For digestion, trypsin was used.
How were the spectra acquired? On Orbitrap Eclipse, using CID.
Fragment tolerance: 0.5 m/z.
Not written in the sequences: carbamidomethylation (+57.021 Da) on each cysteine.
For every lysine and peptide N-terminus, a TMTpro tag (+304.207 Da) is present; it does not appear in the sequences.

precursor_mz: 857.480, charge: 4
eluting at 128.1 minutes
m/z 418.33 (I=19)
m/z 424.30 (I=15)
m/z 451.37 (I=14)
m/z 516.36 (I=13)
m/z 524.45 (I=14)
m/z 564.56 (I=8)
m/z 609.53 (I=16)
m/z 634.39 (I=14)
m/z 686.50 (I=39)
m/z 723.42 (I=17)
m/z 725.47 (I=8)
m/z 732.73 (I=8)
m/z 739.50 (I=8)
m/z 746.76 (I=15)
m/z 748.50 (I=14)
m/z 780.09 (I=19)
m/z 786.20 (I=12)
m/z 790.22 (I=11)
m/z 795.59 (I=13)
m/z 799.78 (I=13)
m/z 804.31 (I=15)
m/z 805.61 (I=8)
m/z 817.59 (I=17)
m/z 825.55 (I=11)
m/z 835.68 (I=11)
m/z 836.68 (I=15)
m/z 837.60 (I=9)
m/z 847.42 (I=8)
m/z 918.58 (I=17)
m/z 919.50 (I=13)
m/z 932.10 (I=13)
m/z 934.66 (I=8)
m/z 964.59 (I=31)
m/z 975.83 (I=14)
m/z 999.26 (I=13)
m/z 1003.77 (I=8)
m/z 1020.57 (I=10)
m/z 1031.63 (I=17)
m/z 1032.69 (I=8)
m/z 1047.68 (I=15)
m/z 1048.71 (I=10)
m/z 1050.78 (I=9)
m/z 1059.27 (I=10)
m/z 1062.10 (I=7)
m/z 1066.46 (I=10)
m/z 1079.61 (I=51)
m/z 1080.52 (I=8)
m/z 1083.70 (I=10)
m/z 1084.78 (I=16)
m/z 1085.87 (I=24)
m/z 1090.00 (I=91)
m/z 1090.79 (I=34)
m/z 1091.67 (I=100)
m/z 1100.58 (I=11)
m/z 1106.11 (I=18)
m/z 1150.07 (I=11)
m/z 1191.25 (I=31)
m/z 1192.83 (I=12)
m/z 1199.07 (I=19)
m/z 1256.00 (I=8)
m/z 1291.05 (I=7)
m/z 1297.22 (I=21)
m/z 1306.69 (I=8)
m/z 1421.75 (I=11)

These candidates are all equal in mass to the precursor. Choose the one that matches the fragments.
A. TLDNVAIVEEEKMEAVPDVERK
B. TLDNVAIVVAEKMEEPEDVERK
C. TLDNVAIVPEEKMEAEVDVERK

Answer: A
Tally of matched b and y ions: 21 for A, 16 for B and 15 for C.

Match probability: 99%
Fragment ions: y4++ (418.33); y1 (451.37); y6++ (524.45); y8++ (609.53); b3 (634.39); y10++ (739.50); b4 (748.50); y15+++ (799.78); y4-H2O (817.59); y4 (835.68); b5 (847.42); b6 (918.58); b6 isotope (919.50); y19+++ (932.10); b12++ (975.83); a7 (1003.77); y12++ (1020.57); b7 (1031.63); b7 isotope (1032.69); y6 (1047.68); y6 isotope (1048.71); y13++ (1084.78); y15++ (1199.07); y17++ (1291.05)